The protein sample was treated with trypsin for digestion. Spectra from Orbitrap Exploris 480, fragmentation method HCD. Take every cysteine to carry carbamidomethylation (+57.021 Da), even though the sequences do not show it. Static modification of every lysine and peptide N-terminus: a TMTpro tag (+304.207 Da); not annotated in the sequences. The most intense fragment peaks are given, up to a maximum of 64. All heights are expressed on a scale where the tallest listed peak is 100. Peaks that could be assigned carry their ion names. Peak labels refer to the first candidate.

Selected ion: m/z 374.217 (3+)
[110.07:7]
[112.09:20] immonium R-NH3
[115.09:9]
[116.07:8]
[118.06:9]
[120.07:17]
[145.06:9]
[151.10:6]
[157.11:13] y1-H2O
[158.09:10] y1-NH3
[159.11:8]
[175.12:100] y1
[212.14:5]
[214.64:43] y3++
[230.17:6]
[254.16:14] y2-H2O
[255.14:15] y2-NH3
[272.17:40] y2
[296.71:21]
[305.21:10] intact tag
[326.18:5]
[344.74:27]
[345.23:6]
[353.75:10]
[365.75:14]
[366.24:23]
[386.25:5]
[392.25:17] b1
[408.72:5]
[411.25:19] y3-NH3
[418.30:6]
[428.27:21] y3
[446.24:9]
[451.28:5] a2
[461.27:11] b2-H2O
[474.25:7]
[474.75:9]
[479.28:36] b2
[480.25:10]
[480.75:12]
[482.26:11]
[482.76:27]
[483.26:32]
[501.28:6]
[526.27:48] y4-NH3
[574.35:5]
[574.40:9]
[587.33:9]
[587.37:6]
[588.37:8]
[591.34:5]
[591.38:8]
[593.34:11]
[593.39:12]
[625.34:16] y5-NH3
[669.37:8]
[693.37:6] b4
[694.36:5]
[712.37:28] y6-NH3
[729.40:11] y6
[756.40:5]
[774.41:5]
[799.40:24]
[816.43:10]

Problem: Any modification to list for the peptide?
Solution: No, none to report.

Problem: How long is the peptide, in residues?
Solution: 7 amino acid residues.

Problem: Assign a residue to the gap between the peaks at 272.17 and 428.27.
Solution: The gap is 156.10, which matches arginine (R), residue mass 156.10.

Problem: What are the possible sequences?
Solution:
* SSVDRPR: very high

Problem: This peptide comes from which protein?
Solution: Vinexin (SORBS3, O60504), residues 138 to 144.

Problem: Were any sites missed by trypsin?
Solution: Zero missed sites.